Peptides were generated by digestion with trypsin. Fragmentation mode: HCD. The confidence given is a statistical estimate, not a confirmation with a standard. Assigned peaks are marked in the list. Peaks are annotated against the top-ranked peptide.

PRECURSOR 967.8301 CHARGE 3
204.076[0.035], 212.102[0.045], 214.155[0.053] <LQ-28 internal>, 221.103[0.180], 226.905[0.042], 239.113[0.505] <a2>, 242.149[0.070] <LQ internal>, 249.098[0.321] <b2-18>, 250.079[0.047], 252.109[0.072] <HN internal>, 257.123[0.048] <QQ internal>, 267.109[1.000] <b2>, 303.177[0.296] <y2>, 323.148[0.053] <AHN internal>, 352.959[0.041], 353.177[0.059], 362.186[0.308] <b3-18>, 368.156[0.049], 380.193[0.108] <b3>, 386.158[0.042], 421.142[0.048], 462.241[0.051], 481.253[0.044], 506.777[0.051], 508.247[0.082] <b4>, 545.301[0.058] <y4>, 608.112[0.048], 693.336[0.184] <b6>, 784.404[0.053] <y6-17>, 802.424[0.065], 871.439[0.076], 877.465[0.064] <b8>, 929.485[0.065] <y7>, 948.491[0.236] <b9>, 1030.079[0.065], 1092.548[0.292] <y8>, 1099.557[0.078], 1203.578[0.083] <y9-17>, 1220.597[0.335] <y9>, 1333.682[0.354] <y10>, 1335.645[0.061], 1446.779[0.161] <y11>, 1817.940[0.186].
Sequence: HELQGQIAAHNQQIIQYQQQIEQR
ID confidence: almost certain, 99%
Not ruled out: none
Monoisotopic mass: 2900.4642 Da | Cleavages seen: 13 of 23 | Neutral mass: 2900.468 Da